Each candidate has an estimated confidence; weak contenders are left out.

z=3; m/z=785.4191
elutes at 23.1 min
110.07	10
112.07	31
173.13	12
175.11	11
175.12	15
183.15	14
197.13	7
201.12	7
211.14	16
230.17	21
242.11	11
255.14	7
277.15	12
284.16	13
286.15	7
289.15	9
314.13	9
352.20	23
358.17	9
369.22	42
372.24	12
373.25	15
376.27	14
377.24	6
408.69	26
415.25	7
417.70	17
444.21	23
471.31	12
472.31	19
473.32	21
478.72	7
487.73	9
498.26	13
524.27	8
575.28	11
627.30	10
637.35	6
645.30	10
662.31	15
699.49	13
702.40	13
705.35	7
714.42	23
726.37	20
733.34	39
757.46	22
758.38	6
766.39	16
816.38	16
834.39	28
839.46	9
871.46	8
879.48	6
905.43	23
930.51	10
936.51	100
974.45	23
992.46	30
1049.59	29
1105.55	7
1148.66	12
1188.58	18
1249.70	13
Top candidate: (+229.16)-GQC(+57.02)SATASLTVLPLVEEPPR [99%]
Modified residues: a TMT 6/10/11-plex tag on the N-terminus and carbamidomethylation on C3; Chemical formula: C99[13C]4H173N26[15N]O33S; Monoisotopic mass: 2353.2514 Da; Mass error: -6.8 ppm; Intensity explained: 57%; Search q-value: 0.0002; Measured neutral mass: 2353.235 Da; Residues whose order the peaks leave open: G1-Q2
Peaks accounted for:
110.07	10 ?
112.07	31 ?
173.13	12 int(SL-CO)
175.11	11 ?
175.12	15 y1
183.15	14 int(LP-CO)
197.13	7 ?
201.12	7 int(SL)
211.14	16 int(LP)
230.17	21 whole tag
242.11	11 ?
255.14	7 y2-NH3
277.15	12 ?
284.16	13 ?
286.15	7 ?
289.15	9 ?
314.13	9 ?
352.20	23 y3-NH3
358.17	9 ?
369.22	42 y3
372.24	12 ?
373.25	15 ?
376.27	14 ?
377.24	6 ?
408.69	26 ?
415.25	7 b2
417.70	17 ?
444.21	23 ?
471.31	12 ?
472.31	19 ?
473.32	21 ?
478.72	7 ?
487.73	9 ?
498.26	13 y4
524.27	8 ?
575.28	11 b3
627.30	10 y5
637.35	6 ?
645.30	10 ?
662.31	15 b4
699.49	13 ?
702.40	13 ?
705.35	7 a5
714.42	23 ?
726.37	20 y6
733.34	39 b5
757.46	22 ?
758.38	6 ?
766.39	16 ?
816.38	16 b6-H2O
834.39	28 b6
839.46	9 y7
871.46	8 ?
879.48	6 ?
905.43	23 b7
930.51	10 ?
936.51	100 y8
974.45	23 b8-H2O
992.46	30 b8
1049.59	29 y9
1105.55	7 b9
1148.66	12 y10
1188.58	18 b10-H2O
1249.70	13 y11

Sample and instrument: The enzyme used for digestion was trypsin. Peptide fragmentation: HCD.